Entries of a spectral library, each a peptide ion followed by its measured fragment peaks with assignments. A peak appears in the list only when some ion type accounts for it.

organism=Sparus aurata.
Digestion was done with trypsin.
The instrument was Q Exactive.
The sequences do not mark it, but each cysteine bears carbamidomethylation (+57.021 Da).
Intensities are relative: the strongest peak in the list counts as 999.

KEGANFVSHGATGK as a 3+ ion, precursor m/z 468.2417
101.108 39 a1+
102.056 203 Imm-E
110.072 431 Imm-H
120.081 401 Imm-F
129.103 999 y1-H2O+
130.087 189 y1-NH3+
147.113 265 y1+
186.124 51 y2-H2O+
204.135 139 y2+
240.134 72 b2-H2O+
243.109 98 int(GAN)
282.120 37 int(SHG)
285.654 119 y6++
287.135 45 int(GATG)
305.182 64 y3+
329.169 52 y7++
353.157 74 int(SHGA)
376.220 45 y4+
390.177 62 int(GANF)
415.231 39 y5-H2O+
433.241 389 y5+
462.567 60 parent-NH3+++
483.223 140 b5-NH3+
500.248 98 b5+
514.251 58 b10++
570.301 193 y6+
573.286 50 y12++
573.786 51 y12++ M+1
619.325 51 a6+
629.304 63 b6-H2O+
630.288 112 b6-NH3+
637.811 54 y13++
639.320 72 y7-H2O+
647.315 222 b6+
657.332 578 y7+
746.384 49 b7+
756.400 190 y8+
903.469 66 y9+
Reliability: 99%

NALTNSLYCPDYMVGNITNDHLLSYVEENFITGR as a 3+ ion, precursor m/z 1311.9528
299.171 999 b3+
303.130 257 int(TNS)
333.187 349 y3+
376.150 225 int(PDY)
400.219 429 b4+
584.267 273 b6-NH3+
601.293 264 b6+
707.381 389 y6+
836.425 303 y7+
877.439 285 b8+
965.470 406 y8+
1064.533 513 y9+
1227.598 312 y10+
1314.627 624 y11+
1343.153 370 y23++
1427.712 734 y12+
1440.683 254 y25-NH3++
1449.193 940 y25++
1520.695 424 y26-NH3++
1529.210 273 y26++
1529.702 702 y26++ M+1
1540.795 283 y13+
1677.857 738 y14+
2007.979 441 y17+
2292.135 339 y20+
Reliability: 99%

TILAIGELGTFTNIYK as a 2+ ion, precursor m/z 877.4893
129.103 107 y1-H2O+
130.086 99 y1-NH3+
136.076 129 Imm-Y
147.113 110 y1+
157.134 111 int(LA-CO)
185.129 214 int(LA)
187.144 990 a2+
215.139 999 b2+
227.175 126 int(IL)
298.212 158 int(ILA)
310.176 141 y2+
310.212 114 b3-H2O+
328.223 725 b3+
371.193 104 int(AIGE)
371.264 98 a4+
381.249 265 b4-H2O+
399.260 555 b4+
537.303 164 y4+
638.350 169 y5+
886.471 102 y7+
943.490 526 y8+
1056.575 142 y9+
1242.636 742 y11+
1355.716 201 y12+
1426.750 98 y13+
Reliability: 99%

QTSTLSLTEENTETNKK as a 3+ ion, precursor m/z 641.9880
147.113 373 y1+
173.129 701 int(LS-CO)
187.144 378 int(TL-CO)
201.124 350 int(LS)
203.103 361 int(TE-CO)
212.102 302 b2-H2O+
213.087 323 b2-NH3+
215.139 265 int(TL)
231.097 330 int(TE)
389.249 331 y3+
482.239 336 y8++
490.297 722 y4+
513.267 369 b5-H2O+
597.285 512 y10++
600.295 337 b6-H2O+
619.340 332 y5+
636.312 281 parent-NH3+++
653.827 388 y11++
697.343 736 y12++
713.383 445 b7-H2O+
720.390 617 y6+
753.886 350 y13++
817.403 342 y7-NH3+
834.432 747 y7+
963.474 429 y8+
1092.518 662 y9+
1176.533 381 y10-NH3+
1193.564 999 y10+
1393.677 501 y12+
Reliability: 99%